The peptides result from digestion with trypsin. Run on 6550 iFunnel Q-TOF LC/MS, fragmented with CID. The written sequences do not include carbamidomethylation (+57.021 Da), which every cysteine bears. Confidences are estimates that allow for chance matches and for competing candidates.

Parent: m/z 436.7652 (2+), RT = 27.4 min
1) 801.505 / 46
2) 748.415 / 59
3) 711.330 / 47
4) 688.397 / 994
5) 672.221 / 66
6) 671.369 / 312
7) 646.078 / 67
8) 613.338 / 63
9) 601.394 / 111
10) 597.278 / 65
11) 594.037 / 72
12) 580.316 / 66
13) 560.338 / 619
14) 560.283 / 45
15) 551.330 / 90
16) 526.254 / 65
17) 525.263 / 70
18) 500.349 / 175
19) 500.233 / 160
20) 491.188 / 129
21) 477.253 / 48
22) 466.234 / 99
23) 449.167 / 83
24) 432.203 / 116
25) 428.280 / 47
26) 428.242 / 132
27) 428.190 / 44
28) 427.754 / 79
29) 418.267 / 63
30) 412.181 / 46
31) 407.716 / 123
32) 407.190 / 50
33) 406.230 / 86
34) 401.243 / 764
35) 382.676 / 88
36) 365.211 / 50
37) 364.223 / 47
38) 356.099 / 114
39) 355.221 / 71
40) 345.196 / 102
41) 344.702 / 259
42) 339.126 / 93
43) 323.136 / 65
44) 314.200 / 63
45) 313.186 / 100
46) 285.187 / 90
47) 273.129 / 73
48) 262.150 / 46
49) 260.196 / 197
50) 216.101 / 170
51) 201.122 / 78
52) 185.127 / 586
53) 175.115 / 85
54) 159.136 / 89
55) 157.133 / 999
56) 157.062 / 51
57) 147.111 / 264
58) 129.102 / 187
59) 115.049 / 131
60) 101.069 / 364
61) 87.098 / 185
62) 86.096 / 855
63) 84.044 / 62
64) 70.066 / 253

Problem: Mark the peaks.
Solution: 147.111 (y1+ +K), 260.196 (y2+ +L), 560.338 (y5+ +NSV), 688.397 (y6+ +Q), 344.702 (y6++), 401.243 (y7++ +L), 185.127 (b2+ +AL), 313.186 (b3+ +Q), 129.102 (y1-H2O+), 671.369 (y6-NH3+), 157.133 (a2+), 427.754 (precursor-H2O++), 84.044 (imm(Q-NH3)), 86.096 (imm(L/I)), 87.098 (imm(L/I) iso1)

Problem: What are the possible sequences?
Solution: ALQNSVLK
ID confidence: 98%
Alternative assignments: none

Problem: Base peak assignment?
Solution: The m/z 157.133 peak is a2+, meaning the first 2 residues (AL), charge 1+, minus CO.

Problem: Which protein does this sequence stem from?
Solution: Fructose-bisphosphate aldolase (L484_025843, W9R2N5, Morus notabilis), residues 332 to 339.